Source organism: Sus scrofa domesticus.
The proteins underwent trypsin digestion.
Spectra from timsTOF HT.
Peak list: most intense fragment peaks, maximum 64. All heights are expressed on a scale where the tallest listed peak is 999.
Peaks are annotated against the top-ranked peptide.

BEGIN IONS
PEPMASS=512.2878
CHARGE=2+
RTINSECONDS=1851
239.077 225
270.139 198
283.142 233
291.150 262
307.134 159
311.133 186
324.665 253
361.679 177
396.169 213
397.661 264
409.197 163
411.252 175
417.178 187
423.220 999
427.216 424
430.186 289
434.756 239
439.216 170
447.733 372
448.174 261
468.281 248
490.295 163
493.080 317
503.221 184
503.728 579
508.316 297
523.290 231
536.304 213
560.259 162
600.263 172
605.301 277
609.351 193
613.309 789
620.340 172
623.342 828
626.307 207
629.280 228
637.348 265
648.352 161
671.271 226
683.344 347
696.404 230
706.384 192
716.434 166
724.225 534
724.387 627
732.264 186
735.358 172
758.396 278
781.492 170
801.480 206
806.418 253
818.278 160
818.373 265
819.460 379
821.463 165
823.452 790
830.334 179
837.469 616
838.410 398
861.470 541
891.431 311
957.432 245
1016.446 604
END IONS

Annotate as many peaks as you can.
b4 (411.252), PLPD internal (423.220), PDIT internal (427.216), b5-H2O (490.295), b5 (508.316), PLPDI internal (536.304), y6 (613.309), b6 (623.342), b8-H2O (819.460), y8 (823.452), b8 (837.469)

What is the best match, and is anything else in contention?
* ISPLPDITPA (confidence 95%)

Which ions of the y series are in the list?
y6 and y8.

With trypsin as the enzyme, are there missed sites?
None were missed.